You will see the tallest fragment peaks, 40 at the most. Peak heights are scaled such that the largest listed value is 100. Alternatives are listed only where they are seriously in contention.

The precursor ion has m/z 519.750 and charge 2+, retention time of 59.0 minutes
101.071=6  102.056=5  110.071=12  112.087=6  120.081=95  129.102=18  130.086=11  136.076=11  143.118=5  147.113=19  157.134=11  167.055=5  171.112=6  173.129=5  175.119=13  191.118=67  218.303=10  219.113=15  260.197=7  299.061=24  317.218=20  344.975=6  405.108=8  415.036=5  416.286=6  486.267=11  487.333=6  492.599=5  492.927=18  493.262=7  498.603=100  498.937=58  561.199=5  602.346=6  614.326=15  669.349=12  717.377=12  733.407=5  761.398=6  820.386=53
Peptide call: AFCDDAVGLK - 0.99
Mods: none | Chemical formula: C45H71N11O15S | Calculated mass: 1037.4852 Da | Explained intensity: 49% | Bond coverage: 7 of 9 | From protein: Rap1 GTPase-activating protein 2 (Rap1gap2, Q5SVL6) | Location: 207-216 | Precursor neutral mass: 1037.485 Da | Residues the ladder does not order: A1-F2, D5-A6
Peak annotations: 147.11 [y1]; 260.20 [y2]; 317.22 [y3]; 416.29 [y4]; 602.35 [y6]; 717.38 [y7]; 820.39 [y8]; 219.11 [b2]; 129.10 [y1-H2O]; 130.09 [y1-NH3]; 191.12 [a2]; 143.12 [internal AV-CO]; 171.11 [internal AV]; 405.11 [internal CDDA]; 120.08 [F immonium]

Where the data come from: The origin of the sample is Mus musculus. Enzyme used for proteolysis: trypsin. The instrument was Q Exactive HF, and the fragmentation method was HCD.